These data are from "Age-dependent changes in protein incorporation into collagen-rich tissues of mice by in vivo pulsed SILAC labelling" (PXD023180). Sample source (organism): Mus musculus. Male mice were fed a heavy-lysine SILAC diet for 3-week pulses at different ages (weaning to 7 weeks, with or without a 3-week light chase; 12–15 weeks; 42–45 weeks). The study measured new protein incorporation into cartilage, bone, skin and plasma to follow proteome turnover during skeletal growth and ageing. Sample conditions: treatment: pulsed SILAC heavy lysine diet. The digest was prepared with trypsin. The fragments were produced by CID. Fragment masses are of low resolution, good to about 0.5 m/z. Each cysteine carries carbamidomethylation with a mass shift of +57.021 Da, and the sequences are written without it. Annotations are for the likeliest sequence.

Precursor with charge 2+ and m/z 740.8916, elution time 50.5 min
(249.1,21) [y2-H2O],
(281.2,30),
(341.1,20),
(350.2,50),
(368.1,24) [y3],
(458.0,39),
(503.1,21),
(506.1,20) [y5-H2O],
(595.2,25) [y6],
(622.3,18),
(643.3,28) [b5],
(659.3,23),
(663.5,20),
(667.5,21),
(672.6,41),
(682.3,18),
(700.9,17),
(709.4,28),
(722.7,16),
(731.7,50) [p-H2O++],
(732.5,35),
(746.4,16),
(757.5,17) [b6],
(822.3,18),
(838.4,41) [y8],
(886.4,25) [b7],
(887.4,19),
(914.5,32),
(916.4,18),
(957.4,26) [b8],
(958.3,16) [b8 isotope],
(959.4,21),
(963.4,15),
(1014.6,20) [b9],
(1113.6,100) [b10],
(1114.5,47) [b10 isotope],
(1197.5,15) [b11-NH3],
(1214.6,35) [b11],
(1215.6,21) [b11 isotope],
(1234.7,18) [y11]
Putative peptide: VFK(+6.02)VYNEAGVTFT
How sure: secure, 99%
PTMs: a heavy SILAC label on K3; Error: -1.3 ppm; Matched intensity: 51%; Bonds covered: 8 of 12; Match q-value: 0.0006; Protein match: Glutamate dehydrogenase 1, mitochondrial (Glud1, P26443); Organism: Mus musculus; Precursor neutral mass: 1479.769 Da; Order not shown by the fragments: V1-F2, K3-Y5, F12-T13